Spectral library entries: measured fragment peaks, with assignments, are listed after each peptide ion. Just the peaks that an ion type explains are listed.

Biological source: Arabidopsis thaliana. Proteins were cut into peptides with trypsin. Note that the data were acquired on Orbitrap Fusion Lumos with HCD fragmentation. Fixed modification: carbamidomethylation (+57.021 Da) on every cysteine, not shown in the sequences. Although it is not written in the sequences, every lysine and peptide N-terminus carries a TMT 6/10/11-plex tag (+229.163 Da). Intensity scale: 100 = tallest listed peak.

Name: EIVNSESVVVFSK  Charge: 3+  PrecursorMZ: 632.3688
120.081 59 immonium F
230.171 46 cleaved tag
376.277 95 y1
444.303 18 a2
463.309 68 y2
472.299 13 b2
571.366 25 b3
610.378 100 y3
685.411 34 b4
709.447 60 y4
772.443 16 b5
808.515 25 y5
901.487 15 b6
970.507 72 b7-H2O
988.517 38 b7
1069.576 13 b8-H2O
1087.586 25 b8
ID confidence: confident, 99%

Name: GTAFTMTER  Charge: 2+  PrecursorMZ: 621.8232
112.087 10 immonium R-NH3
158.092 14 y1-NH3
175.119 64 y1
230.170 100 cleaved tag
287.134 11 y2-NH3
388.183 12 y3-NH3
388.239 15 b2
459.276 23 b3
578.349 10 a4
606.343 31 b4
612.814 21 parent-H2O 2+
689.379 12 b5-H2O
707.391 51 b5
838.431 26 b6
855.399 10 y7
939.478 14 b7
ID confidence: confident, 99%

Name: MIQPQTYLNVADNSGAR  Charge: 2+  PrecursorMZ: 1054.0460
175.119 12 y1
230.170 47 cleaved tag
333.216 27 a1
361.211 78 b1
446.300 13 a2
474.295 58 b2
487.227 6 y5-NH3
504.253 71 y5
574.357 18 a3
602.354 90 b3
619.279 7 y6
690.318 9 y7
827.466 12 b5
886.400 6 y9-NH3
903.428 14 y9
928.512 7 b6
1016.511 10 y10
1045.535 17 parent-NH3 2+
1091.581 6 b7
1179.578 18 y11
1280.624 17 y12
1318.709 8 b9
1408.688 6 y13
1505.734 100 y14
1616.775 13 y15-NH3
1633.793 22 y15
1746.871 13 y16
ID confidence: confident, 99%

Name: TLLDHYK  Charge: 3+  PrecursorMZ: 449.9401
110.071 69 immonium H
136.076 12 immonium Y
230.170 27 cleaved tag
253.093 4 internal DH
331.218 16 b1
338.703 16 y3 2+
376.276 81 y1
405.240 14 b5 2+
416.308 4 a2
443.937 10 parent-H2O 3+
444.303 26 b2
539.340 86 y2
557.387 16 b3
672.413 100 b4
676.398 6 y3
809.473 6 b5
ID confidence: confident, 99%

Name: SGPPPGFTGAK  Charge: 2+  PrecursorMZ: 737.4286
230.171 100 cleaved tag
317.203 46 b1
374.225 80 b2
376.277 31 y1
471.278 44 b3
502.294 49 y8 2+
504.336 31 y3
550.820 28 y9 2+
605.383 33 y4
728.424 28 parent-H2O 2+
906.527 69 y7
1003.579 96 y8
1100.633 44 y9
1157.653 41 y10
ID confidence: confident, 99%

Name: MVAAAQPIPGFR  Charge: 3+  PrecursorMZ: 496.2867
120.081 100 immonium F
230.171 28 cleaved tag
361.212 14 b1
459.236 15 y4-NH3
476.263 44 y4
531.318 29 b3
602.355 59 b4
673.392 23 b5
686.400 53 y6
801.451 13 b6
ID confidence: confident, 99%